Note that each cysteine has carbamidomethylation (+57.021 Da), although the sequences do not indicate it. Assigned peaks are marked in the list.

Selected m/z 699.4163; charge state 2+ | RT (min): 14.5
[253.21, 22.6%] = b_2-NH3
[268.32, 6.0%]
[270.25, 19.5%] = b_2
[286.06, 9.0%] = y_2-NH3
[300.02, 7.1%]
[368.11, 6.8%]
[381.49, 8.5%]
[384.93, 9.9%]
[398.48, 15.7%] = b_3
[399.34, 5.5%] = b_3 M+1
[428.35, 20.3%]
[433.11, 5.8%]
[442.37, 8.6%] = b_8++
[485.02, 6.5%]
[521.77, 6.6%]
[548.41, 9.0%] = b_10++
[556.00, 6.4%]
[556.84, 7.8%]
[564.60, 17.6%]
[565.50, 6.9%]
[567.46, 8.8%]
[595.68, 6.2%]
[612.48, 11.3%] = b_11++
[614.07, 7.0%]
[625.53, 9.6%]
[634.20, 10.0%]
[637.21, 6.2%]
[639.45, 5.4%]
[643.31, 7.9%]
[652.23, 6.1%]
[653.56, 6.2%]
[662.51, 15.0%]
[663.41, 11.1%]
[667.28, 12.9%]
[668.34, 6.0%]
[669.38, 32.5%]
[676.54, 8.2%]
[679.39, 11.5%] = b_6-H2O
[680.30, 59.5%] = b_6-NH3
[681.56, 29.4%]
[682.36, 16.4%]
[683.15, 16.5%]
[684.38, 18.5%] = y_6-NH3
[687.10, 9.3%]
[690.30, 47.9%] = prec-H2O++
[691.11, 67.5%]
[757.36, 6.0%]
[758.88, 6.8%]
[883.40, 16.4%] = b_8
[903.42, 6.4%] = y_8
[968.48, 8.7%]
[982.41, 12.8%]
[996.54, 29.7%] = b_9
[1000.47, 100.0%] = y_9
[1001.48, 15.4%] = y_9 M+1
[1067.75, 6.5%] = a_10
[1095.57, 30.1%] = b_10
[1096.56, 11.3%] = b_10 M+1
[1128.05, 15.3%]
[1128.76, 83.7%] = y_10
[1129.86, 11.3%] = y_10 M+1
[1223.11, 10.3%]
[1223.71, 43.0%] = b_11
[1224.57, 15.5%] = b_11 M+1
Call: LRKPSDSVIVQR (0.99)
Elemental formula: C60H108N20O18; Theoretical neutral mass: 1396.8150 Da; Precursor error: +2.1 ppm; Intensity explained: 56%; Backbone bonds with an ion: 7 of 11; Precursor neutral mass: 1396.818 Da; Order not fixed by the main ion series: L1-R2, S5-V8

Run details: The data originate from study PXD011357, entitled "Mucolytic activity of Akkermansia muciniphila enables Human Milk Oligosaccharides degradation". Sample species: Akkermansia muciniphila ATCC BAA-835. Conditions of this sample: strain: Muc T (ATCC BAA-835); material: cells; genotype: wild type; medium: basal medium with 0.5% purified mucin; time: 15 h. The proteins had been digested by trypsin. Measured on LTQ Orbitrap (CID). Fragment masses are of low resolution, good to about 0.5 m/z.